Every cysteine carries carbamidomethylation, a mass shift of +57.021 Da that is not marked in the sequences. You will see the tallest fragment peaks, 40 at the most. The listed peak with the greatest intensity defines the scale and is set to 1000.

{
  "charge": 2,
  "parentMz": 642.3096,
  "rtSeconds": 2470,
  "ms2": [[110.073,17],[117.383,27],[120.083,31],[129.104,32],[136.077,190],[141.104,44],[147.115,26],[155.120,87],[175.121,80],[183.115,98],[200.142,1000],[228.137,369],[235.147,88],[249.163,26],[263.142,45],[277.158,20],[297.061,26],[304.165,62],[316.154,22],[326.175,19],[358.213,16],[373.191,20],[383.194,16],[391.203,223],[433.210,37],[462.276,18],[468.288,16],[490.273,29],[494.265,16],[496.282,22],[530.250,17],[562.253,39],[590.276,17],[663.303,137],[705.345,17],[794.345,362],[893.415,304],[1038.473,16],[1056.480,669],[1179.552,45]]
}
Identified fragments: 136.077 (Y immonium), 175.121 (y1), 200.142 (a2), 228.137 (b2), 235.147 (int(YV-CO)), 249.163 (int(IY-CO)), 263.142 (int(YV)), 277.158 (int(IY)), 304.165 (y2), 373.191 (b3-H2O), 391.203 (b3), 433.210 (y3), 462.276 (a4), 490.273 (b4), 562.253 (y4), 663.303 (y5), 794.345 (y6), 893.415 (y7), 1038.473 (y8-H2O), 1056.480 (y8)
Peptide: NIYVMTEEER
Certainty: very high, 99%
Mods: none | Formula: C54H86N14O20S | Mass error: +14.2 ppm | Matched intensity: 86% | Cleavages seen: 8 of 9 | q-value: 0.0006 | Measured neutral mass: 1282.605 Da

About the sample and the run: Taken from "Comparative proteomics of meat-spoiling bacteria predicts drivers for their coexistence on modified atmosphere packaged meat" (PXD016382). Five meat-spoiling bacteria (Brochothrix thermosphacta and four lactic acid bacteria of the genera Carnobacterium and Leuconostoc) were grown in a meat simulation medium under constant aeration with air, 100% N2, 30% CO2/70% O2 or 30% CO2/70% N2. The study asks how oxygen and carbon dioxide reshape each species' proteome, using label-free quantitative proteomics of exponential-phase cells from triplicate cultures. Sample details: material: bacterial cells; medium: meat simulation medium; time: exponential growth phase. Enzymatic digestion was performed using trypsin. Instrument used: Q Exactive HF-X. Fragmentation used: HCD.